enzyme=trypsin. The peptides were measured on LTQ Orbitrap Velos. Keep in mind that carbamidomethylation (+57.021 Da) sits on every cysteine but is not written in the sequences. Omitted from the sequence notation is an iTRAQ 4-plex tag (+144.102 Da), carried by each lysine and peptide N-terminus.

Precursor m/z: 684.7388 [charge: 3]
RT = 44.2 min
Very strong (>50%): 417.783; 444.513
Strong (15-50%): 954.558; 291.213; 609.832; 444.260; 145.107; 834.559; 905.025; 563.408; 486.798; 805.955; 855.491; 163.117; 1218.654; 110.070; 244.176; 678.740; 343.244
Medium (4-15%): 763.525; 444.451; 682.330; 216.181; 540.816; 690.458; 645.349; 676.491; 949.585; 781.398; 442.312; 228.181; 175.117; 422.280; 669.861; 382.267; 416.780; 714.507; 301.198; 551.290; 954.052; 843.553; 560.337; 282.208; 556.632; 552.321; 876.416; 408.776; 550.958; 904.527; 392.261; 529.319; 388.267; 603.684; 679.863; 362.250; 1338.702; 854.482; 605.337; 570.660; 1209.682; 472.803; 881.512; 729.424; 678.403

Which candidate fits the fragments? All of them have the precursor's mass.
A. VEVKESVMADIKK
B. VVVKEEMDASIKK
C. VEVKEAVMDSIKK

Pick B, VVVKEEMDASIKK.

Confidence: 0.99
Assignments:
- y5++, 417.783
- y1, 291.213
- b8++, 609.832
- whole tag, 145.107
- y5, 834.559
- y12++, 905.025
- y2, 563.408
- b6++, 486.798
- y10++, 805.955
- y11++, 855.491
- b8, 1218.654
- b1, 244.176
- precursor-H2O+++, 678.740
- b2, 343.244
- y4, 763.525
- a1, 216.181
- y7++, 540.816
- b9++, 645.349
- y3, 676.491
- y6, 949.585
- b3, 442.312
- b5++, 422.280
- y9++, 669.861
- y4++, 382.267
- b4, 714.507
- b5, 843.553
- y2++, 282.208
- b7++, 552.321
- y5-H2O++, 408.776
- y12+++, 603.684
- b10-H2O++, 679.863
- y9, 1338.702
- y8++, 605.337
- y11+++, 570.660
- b12++, 881.512